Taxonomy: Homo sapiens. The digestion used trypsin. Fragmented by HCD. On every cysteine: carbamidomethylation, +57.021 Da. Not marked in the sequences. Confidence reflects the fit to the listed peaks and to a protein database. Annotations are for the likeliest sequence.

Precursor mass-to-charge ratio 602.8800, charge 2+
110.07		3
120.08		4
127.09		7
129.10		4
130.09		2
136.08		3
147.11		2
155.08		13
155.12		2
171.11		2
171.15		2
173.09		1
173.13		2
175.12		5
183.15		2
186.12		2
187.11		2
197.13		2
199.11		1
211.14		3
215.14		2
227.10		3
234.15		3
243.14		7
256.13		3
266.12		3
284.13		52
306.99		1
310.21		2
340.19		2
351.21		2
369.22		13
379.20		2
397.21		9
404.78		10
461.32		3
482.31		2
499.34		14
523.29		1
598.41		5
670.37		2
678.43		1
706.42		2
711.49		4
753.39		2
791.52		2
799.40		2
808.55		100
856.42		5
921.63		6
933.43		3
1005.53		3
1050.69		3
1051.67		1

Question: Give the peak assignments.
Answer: 127.09 is a2; 155.08 is b2; 175.12 is y1; 183.15 is internal LP-CO; 197.13 is internal VP; 199.11 is internal PE-CO; 211.14 is internal LP; 215.14 is internal EL-CO; 227.10 is internal PE; 243.14 is internal EL; 256.13 is a3; 266.12 is b3-H2O; 284.13 is b3; 310.21 is internal PLV; 340.19 is internal PEL; 369.22 is a4; 379.20 is b4-H2O; 397.21 is b4; 404.78 is y7++; 461.32 is y8++; 482.31 is y4-NH3; 499.34 is y4; 598.41 is y5; 706.42 is b7; 711.49 is y6; 791.52 is y7-NH3; 808.55 is y7; 921.63 is y8

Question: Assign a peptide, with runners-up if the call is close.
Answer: GPELPLVPVKR
Assignment confidence: secure

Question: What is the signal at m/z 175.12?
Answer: m/z 175.12 is labelled y1, which refers to the last residue (R), charge 1+.

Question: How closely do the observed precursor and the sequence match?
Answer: The computed m/z is 602.8742; the error is therefore +9.5 ppm.

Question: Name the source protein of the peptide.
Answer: U5 small nuclear ribonucleoprotein 40 kDa protein (SNRNP40, Q96DI7), residues 9 to 19.